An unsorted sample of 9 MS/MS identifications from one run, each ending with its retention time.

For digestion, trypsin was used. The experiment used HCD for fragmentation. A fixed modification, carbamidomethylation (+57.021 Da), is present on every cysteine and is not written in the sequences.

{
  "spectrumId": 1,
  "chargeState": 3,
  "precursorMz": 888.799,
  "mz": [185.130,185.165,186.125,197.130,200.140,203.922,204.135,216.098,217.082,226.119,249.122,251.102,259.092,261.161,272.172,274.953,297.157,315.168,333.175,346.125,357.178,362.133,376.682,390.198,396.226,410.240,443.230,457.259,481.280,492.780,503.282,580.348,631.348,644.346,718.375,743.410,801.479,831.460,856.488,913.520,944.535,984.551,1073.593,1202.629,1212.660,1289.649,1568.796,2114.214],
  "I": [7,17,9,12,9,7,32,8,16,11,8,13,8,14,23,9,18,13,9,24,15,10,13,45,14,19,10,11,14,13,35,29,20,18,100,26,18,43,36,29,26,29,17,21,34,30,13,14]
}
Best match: VPQALAYLGALDYSEELLSQLGEGK (0.99)
Fragment matches:
- int(AL), 185.130
- y2-H2O, 186.125
- b2, 197.130
- y2, 204.135
- int(SQ), 216.098
- int(SE), 217.082
- int(PQ), 226.119
- int(YS), 251.102
- int(EE), 259.092
- int(PQA), 297.157
- y3-H2O, 315.168
- y3, 333.175
- int(SEE), 346.125
- int(GALD), 357.178
- y4, 390.198
- b4, 396.226
- int(PQAL), 410.240
- int(PQALA), 481.280
- y5, 503.282
- b6, 580.348
- y6, 631.348
- int(PQALAY), 644.346
- y7, 718.375
- b7, 743.410
- y8, 831.460
- b8, 856.488
- b9, 913.520
- y9, 944.535
- b10, 984.551
- y10, 1073.593
- y11, 1202.629
- b12, 1212.660
- y12, 1289.649
Recorded at 98.4 min

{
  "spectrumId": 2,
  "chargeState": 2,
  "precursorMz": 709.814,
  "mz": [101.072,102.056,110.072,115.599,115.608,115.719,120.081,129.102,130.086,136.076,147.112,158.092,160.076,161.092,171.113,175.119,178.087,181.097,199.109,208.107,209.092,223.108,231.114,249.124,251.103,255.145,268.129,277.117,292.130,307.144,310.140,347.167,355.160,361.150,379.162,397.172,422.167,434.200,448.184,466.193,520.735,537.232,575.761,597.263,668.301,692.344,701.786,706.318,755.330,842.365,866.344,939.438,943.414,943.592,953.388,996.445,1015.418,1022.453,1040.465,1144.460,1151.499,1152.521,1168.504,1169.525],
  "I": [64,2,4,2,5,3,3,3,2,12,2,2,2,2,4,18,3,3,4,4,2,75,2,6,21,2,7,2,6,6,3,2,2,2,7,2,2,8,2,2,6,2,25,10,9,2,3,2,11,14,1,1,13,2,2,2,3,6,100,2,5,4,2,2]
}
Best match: SYQPTSSAYSGDR (0.99)
Fragment matches:
- imm Q, 101.072
- imm Y, 136.076
- y1-NH3, 158.092
- int(PT-CO), 171.113
- y1, 175.119
- int(PT-H2O), 181.097
- int(PT), 199.109
- a2, 223.108
- b2, 251.103
- int(YQ), 292.130
- y3, 347.167
- b3-H2O, 361.150
- b3, 379.162
- y4, 434.200
- y10++, 520.735
- y11-H2O++, 575.761
- y5, 597.263
- y6, 668.301
- y7, 755.330
- y8, 842.365
- y9, 943.414
- y10-H2O, 1022.453
- y10, 1040.465
- y11-NH3, 1151.499
Recorded at 17.7 min

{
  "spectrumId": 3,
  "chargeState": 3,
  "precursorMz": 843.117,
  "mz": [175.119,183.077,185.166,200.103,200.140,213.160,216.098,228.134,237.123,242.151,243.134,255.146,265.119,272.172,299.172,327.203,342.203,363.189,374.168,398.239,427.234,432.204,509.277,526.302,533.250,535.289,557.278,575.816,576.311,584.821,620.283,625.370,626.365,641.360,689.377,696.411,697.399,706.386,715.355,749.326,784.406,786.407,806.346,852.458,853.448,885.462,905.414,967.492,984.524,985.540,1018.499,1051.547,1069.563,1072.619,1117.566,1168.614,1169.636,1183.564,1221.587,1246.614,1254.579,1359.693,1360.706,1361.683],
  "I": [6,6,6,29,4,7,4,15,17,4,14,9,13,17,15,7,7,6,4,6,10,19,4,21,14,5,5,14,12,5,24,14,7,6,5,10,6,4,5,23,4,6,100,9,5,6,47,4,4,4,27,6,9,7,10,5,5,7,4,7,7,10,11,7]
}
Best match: AQVQVVAGTNTVLEVLVGESTCPR (0.99)
Fragment matches:
- y1, 175.119
- b2-NH3, 183.077
- int(VL-CO), 185.166
- b2, 200.103
- int(QV-CO), 200.140
- int(VL), 213.160
- int(TN), 216.098
- int(QV), 228.134
- int(LE), 243.134
- y2-NH3, 255.146
- y2, 272.172
- b3, 299.172
- int(VQV), 327.203
- int(VLE), 342.203
- int(GTNT), 374.168
- int(QVVA), 398.239
- b4, 427.234
- y3, 432.204
- b5-NH3, 509.277
- b5, 526.302
- y4, 533.250
- y5, 620.283
- b6, 625.370
- b7, 696.411
- y6, 749.326
- y7, 806.346
- y8, 905.414
- y9, 1018.499
- b11-H2O, 1051.547
- b11, 1069.563
- y10, 1117.566
- y11, 1246.614
- y12, 1359.693
- y12 isotope, 1360.706
Recorded at 80.5 min

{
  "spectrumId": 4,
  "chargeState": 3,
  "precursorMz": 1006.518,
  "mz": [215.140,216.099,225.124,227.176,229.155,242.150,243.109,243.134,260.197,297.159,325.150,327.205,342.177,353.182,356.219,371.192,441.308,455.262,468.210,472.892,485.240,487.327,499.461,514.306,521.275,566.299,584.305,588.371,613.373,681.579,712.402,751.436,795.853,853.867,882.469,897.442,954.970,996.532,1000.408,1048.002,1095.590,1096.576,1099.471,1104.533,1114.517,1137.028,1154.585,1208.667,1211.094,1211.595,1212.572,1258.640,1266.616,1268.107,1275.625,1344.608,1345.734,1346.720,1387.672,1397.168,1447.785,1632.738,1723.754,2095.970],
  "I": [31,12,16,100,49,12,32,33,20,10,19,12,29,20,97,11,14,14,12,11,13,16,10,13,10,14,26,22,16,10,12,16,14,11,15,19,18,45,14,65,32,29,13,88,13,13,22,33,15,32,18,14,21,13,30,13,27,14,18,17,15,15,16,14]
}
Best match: LIEIQNVLGEDMDTTHLVNMYTNLLK (0.99)
Fragment matches:
- int(IE-CO), 215.140
- int(TN), 216.099
- int(IE-H2O), 225.124
- b2, 227.176
- int(IQ), 242.150
- int(QN), 243.109
- int(IE), 243.134
- y2, 260.197
- int(NVL), 327.205
- int(QNV), 342.177
- int(EIQ-H2O), 353.182
- b3, 356.219
- int(EIQ), 371.192
- int(IQNV), 455.262
- y4, 487.327
- y5, 588.371
- y6, 751.436
- y7, 882.469
- y15++, 897.442
- y16++, 954.970
- y8, 996.532
- y18++, 1048.002
- y9, 1095.590
- y19++, 1104.533
- y10, 1208.667
- y21++, 1211.094
- y21++ isotope, 1211.595
- y22-NH3++, 1266.616
- y11, 1345.734
- y24-NH3++, 1387.672
Recorded at 90.8 min

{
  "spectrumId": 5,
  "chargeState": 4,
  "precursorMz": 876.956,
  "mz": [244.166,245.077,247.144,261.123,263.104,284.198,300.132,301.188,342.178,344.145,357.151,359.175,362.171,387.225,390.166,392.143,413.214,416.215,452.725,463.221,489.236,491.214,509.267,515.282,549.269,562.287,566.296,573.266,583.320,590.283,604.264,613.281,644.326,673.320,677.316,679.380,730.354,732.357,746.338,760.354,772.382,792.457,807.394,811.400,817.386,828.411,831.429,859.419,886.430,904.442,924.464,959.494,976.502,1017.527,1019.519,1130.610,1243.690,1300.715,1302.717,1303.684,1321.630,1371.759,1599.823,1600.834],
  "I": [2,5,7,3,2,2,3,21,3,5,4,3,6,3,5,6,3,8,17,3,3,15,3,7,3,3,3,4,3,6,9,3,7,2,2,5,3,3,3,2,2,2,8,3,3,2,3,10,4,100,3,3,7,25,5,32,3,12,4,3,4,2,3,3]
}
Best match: VFDEVSSLVSSNGLNMLINNAGILLPYEVDGPK (0.99)
Fragment matches:
- y2, 244.166
- int(DE), 245.077
- b2, 247.144
- int(PY), 261.123
- int(FD), 263.104
- int(GIL), 284.198
- int(NNA), 300.132
- y3, 301.188
- int(INN), 342.178
- int(DEV), 344.145
- int(NNAG), 357.151
- int(LNM), 359.175
- b3, 362.171
- int(VSSL), 387.225
- int(PYE), 390.166
- int(FDE), 392.143
- int(INNA), 413.214
- y4, 416.215
- y8++, 452.725
- a4, 463.221
- int(PYEV), 489.236
- b4, 491.214
- y9++, 509.267
- y5, 515.282
- a5, 562.287
- b5, 590.283
- int(PYEVD), 604.264
- y6, 644.326
- b6, 677.316
- b7-H2O, 746.338
- y7, 807.394
- b8-H2O, 859.419
- y8-H2O, 886.430
- y8, 904.442
- b9, 976.502
- y9, 1017.527
- y10, 1130.610
- y11, 1243.690
- y12, 1300.715
- b13, 1321.630
- y13, 1371.759
Recorded at 101.7 min

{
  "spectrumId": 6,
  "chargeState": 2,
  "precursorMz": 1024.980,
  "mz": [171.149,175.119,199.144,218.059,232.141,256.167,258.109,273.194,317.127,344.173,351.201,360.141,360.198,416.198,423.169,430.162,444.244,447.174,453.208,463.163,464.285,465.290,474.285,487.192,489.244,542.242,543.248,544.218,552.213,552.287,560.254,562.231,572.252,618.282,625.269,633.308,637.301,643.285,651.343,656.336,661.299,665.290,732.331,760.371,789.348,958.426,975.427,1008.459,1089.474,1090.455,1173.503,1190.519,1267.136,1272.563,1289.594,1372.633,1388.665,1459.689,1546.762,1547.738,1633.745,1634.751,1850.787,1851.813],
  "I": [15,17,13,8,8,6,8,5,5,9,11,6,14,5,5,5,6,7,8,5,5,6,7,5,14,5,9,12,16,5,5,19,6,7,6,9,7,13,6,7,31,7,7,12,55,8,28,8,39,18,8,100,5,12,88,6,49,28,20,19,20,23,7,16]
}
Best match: VVGCSSAVVTNWGNEEQGR (0.99)
Fragment matches:
- a2, 171.149
- y1, 175.119
- b2, 199.144
- int(GC), 218.059
- y2, 232.141
- b3, 256.167
- int(EQ), 258.109
- int(VGC), 317.127
- y3, 360.198
- b4, 416.198
- int(WGNE), 487.192
- y4, 489.244
- b6-H2O, 572.252
- y5, 618.282
- a7, 633.308
- b7-H2O, 643.285
- b7, 661.299
- y6, 732.331
- b8, 760.371
- y7, 789.348
- y8, 975.427
- y9, 1089.474
- y10-NH3, 1173.503
- y10, 1190.519
- y11-NH3, 1272.563
- y11, 1289.594
- y12, 1388.665
- y13, 1459.689
- y15, 1633.745
- y15 isotope, 1634.751
- y17, 1850.787
Recorded at 38.9 min

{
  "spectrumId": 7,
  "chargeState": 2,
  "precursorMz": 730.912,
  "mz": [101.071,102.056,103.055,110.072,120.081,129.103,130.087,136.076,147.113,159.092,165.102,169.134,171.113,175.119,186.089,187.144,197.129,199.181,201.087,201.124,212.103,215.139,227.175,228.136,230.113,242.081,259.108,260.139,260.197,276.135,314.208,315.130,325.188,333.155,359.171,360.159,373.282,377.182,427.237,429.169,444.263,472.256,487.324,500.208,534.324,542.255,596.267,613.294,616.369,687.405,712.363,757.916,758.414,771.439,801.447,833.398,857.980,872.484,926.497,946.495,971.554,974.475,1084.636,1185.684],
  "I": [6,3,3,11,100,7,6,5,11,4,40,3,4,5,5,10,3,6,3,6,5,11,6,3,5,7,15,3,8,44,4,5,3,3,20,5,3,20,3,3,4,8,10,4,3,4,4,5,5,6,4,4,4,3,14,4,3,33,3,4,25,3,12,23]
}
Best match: FQTLVANAENILK (0.99)
Fragment matches:
- imm Q, 101.071
- imm E, 102.056
- imm F, 120.081
- y1-H2O, 129.103
- y1-NH3, 130.087
- y1, 147.113
- int(VA), 171.113
- int(AN), 186.089
- int(TL-CO), 187.144
- int(TL-H2O), 197.129
- int(IL-CO), 199.181
- int(AE), 201.087
- int(QT-H2O), 212.103
- int(TL), 215.139
- int(IL), 227.175
- int(NI), 228.136
- int(QT), 230.113
- b2-NH3, 259.108
- y2, 260.197
- b2, 276.135
- int(TLV), 314.208
- int(NAE), 315.130
- b3-H2O, 359.171
- b3-NH3, 360.159
- y3, 373.282
- b3, 377.182
- b4-H2O, 472.256
- y4, 487.324
- y5, 616.369
- y6, 687.405
- y7, 801.447
- y8, 872.484
- y9, 971.554
- y10, 1084.636
- y11, 1185.684
Recorded at 58.7 min

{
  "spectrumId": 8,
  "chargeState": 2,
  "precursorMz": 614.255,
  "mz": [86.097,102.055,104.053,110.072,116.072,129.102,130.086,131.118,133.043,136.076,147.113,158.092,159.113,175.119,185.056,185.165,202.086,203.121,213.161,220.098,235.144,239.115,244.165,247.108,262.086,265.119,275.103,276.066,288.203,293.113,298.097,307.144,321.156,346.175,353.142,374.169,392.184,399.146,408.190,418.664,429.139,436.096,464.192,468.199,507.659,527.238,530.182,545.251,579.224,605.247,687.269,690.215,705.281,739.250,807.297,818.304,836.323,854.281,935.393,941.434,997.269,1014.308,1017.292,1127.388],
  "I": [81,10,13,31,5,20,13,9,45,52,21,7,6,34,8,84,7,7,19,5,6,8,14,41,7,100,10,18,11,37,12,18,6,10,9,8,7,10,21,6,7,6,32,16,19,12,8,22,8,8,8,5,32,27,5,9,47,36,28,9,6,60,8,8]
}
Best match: EYVMCHTCK (0.99)
Fragment matches:
- a1, 102.055
- imm M, 104.053
- imm H, 110.072
- y1-H2O, 129.102
- y1-NH3, 130.086
- imm C(cam), 133.043
- imm Y, 136.076
- y1, 147.113
- int(HT), 239.115
- int(TC), 262.086
- a2, 265.119
- b2-H2O, 275.103
- b2, 293.113
- int(CH), 298.097
- y2, 307.144
- y5++, 353.142
- b3-H2O, 374.169
- b3, 392.184
- int(CHT), 399.146
- y3, 408.190
- y6++, 418.664
- int(MCH), 429.139
- y7++, 468.199
- y4-H2O, 527.238
- int(MCHT), 530.182
- y4, 545.251
- p-H2O++, 605.247
- y5-H2O, 687.269
- y5, 705.281
- y6-H2O, 818.304
- y6, 836.323
- y7, 935.393
Recorded at 12.3 min

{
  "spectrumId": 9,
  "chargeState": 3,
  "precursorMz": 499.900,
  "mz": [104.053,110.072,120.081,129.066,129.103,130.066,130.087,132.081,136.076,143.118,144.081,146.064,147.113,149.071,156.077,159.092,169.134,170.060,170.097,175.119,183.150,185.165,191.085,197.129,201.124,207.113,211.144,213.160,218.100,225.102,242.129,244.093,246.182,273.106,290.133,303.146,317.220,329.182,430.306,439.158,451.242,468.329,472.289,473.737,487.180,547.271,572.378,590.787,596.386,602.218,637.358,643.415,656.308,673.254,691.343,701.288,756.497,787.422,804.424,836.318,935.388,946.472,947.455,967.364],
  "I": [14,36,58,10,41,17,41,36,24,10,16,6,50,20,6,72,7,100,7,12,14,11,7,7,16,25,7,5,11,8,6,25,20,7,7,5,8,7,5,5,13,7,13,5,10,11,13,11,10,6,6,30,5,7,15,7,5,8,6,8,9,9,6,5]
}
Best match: WMSFGDHEYVVK (0.99)
Fragment matches:
- imm M, 104.053
- imm H, 110.072
- imm F, 120.081
- y1-H2O, 129.103
- y1-NH3, 130.087
- imm Y, 136.076
- y1, 147.113
- imm W, 159.092
- y2, 246.182
- a2, 290.133
- int(GDHE), 439.158
- y8++, 473.737
- y9++, 547.271
- y10++, 590.787
- y5, 637.358
- y11++, 656.308
- y8, 946.472
Recorded at 46.2 min